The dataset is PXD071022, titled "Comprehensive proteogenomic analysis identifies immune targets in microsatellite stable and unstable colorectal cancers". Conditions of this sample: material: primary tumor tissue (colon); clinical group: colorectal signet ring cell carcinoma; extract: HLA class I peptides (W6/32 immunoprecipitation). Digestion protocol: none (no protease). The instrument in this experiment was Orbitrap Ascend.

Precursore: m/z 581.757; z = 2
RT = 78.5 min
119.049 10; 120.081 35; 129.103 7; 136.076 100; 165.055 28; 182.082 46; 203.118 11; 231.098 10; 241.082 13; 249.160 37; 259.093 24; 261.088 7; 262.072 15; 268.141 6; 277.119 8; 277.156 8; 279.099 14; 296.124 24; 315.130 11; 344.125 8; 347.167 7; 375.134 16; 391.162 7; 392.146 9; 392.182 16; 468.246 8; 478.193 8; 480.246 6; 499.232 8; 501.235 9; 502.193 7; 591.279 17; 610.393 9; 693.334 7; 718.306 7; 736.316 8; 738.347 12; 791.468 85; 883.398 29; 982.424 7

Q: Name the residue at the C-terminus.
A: Tyrosine (Y).

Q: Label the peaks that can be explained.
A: 120.081 is imm F | 136.076 is imm Y | 182.082 is y1+ | 249.160 is a2+ | 277.119 is FE internal | 277.156 is b2+ | 279.099 is y2-NH3+ | 296.124 is y2+ | 315.130 is DAQ internal | 391.162 is FEN internal | 392.182 is b3+ | 591.279 is b5+ | 738.347 is b6+ | 982.424 is y8-NH3+

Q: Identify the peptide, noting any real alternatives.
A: YIDAQFENY
Assignment confidence: 99%

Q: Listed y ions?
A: y1 and y2.

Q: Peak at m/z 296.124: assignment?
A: m/z 296.124 is due to y2+, that is, the last 2 residues (NY), charge 1+.

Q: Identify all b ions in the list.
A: b2, b3, b5 and b6.